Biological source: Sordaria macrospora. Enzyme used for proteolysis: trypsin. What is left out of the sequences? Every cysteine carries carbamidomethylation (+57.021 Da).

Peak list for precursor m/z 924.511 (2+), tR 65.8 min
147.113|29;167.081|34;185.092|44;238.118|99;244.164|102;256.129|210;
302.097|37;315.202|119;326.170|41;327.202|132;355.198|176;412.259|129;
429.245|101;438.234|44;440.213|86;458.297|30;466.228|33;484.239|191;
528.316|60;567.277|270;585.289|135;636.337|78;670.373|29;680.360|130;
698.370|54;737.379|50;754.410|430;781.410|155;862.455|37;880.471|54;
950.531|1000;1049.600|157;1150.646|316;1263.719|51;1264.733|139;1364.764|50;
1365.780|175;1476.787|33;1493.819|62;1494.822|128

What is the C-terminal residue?
Lysine, K.

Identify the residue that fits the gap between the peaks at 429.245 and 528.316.
The residue matching the gap of 99.071 is valine (V), residue mass 99.068.

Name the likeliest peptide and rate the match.
PSAVETITVPVPEVNPAK
Reliability: 99%
Other candidates: n/a

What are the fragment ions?
147.113 = y1, 167.081 = b2-H2O, 185.092 = b2, 238.118 = b3-H2O, 256.129 = b3, 315.202 = y3, 326.170 = int. VPE, 327.202 = a4, 355.198 = b4, 429.245 = y4, 440.213 = int. PEVN, 466.228 = b5-H2O, 484.239 = b5, 528.316 = y5, 567.277 = b6-H2O, 585.289 = b6, 636.337 = int. PVPEVN, 670.373 = a7, 680.360 = b7-H2O, 698.370 = b7, 737.379 = y7-NH3, 754.410 = y7, 781.410 = b8-H2O, 880.471 = b9-H2O, 950.531 = y9, 1049.600 = y10, 1150.646 = y11, 1263.719 = y12, 1364.764 = y13, 1476.787 = y14-NH3, 1493.819 = y14